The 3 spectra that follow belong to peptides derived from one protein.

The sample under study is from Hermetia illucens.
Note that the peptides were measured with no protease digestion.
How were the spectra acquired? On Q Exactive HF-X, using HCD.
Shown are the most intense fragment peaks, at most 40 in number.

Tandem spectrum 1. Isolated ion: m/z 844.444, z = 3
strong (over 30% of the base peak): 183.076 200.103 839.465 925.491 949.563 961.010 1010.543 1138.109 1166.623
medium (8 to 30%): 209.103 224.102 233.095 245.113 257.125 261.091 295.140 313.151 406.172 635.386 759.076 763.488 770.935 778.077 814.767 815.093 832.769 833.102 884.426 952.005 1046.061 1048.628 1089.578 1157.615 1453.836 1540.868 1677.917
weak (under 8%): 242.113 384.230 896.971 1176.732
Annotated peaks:
m/z 635.386: y5
m/z 763.488: y6
m/z 949.563: y7
m/z 1048.628: y8
m/z 1176.732: y9
m/z 1453.836: y12
m/z 1540.868: y13
m/z 770.935: y13++
m/z 1677.917: y14
m/z 839.465: y14++
m/z 896.971: y15++
m/z 925.491: y16++
m/z 961.010: y17++
m/z 1010.543: y18++
m/z 1046.061: y19++
m/z 1089.578: y20++
m/z 1138.109: y21++
m/z 759.076: y21+++
m/z 1166.623: y22++
m/z 778.077: y22+++
m/z 200.103: b2
m/z 257.125: b3
m/z 952.005: y17-H2O++
m/z 1157.615: y22-H2O++
m/z 183.076: b2-NH3
m/z 224.102: internal GPS-H2O
m/z 242.113: internal GPS
m/z 313.151: internal GPSA
Candidate peptides:
1) AQGPSAVAGDHSGGYKVWKRLSFL | 99%

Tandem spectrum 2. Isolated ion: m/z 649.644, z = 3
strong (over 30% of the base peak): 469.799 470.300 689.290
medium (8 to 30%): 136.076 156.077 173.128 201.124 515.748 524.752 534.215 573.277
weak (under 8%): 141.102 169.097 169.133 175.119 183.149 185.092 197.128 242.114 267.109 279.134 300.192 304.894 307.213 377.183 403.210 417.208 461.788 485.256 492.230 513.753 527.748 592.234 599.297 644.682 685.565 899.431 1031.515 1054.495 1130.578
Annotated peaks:
m/z 156.077: y1
m/z 592.234: y5
m/z 689.290: y6
m/z 899.431: y8
m/z 201.124: b2
m/z 485.256: b4
m/z 599.297: b5
m/z 417.208: b7++
m/z 524.752: b9++
m/z 573.277: b10++
m/z 267.109: y2-H2O
m/z 515.748: b9-H2O++
m/z 173.128: a2
m/z 242.114: internal PSG
m/z 136.076: imm. Y
Candidate peptides:
1) SLFHNPHTNPLPSGYEH | 99%

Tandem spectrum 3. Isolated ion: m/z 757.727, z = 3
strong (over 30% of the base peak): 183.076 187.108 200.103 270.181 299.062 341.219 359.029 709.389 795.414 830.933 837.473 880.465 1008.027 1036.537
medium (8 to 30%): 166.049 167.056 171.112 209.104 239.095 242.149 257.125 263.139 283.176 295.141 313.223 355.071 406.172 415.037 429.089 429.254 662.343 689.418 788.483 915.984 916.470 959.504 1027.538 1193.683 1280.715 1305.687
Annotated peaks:
m/z 689.418: y5
m/z 788.483: y6
m/z 1193.683: y10
m/z 1280.715: y11
m/z 709.389: y12++
m/z 795.414: y14++
m/z 830.933: y15++
m/z 880.465: y16++
m/z 915.984: y17++
m/z 959.504: y18++
m/z 1008.027: y19++
m/z 1036.537: y20++
m/z 200.103: b2
m/z 257.125: b3
m/z 1027.538: y20-H2O++
m/z 183.076: b2-NH3
m/z 171.112: internal AV
m/z 242.149: internal AVA
Candidate peptides:
1) AQGPSAVAGDHSGGYKVWKRLS | 99%

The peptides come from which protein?
Cytochrome c oxidase subunit (HERILL_LOCUS13394, A0A7R8V3E7).

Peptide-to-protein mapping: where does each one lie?
AQGPSAVAGDHSGGYKVWKRLS (21-42), AQGPSAVAGDHSGGYKVWKRLSFL (21-44), SLFHNPHTNPLPSGYEH (93-109).

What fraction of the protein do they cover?
38% (41 of 109 residues).